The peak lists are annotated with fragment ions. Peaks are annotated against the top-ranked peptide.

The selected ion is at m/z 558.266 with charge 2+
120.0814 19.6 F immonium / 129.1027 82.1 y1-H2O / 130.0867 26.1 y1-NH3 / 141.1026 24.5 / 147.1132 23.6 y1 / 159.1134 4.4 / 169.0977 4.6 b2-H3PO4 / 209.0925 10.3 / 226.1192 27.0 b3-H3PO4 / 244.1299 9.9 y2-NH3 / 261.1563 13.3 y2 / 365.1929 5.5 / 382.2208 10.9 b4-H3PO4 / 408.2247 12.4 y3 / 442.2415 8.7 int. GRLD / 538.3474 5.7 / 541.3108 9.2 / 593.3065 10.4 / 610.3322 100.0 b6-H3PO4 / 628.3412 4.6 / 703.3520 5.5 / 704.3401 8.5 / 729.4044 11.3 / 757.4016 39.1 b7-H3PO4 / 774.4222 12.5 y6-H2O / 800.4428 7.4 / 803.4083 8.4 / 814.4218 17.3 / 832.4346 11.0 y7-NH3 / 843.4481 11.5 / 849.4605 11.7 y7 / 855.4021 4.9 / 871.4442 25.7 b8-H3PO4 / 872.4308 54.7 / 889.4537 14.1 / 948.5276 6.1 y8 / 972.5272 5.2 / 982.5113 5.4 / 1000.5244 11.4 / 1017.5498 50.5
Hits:
- S[Phospho]VGRLDFNK, very strong, 99%
Molecular formula: C45H75N14O17P
Explained intensity: 60%
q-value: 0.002
Observed mass: 1114.517 Da

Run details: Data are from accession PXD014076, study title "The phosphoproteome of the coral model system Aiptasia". In terms of species, the sample is from Exaiptasia diaphana. Conditions of this sample: material: whole anemones; extract: TiO2 phosphopeptide enrichment after high pH fractionation. Peptides were generated by digestion with trypsin. Peaks come from MaxQuant's processed lists, in which most multiply charged fragments are given as 1+.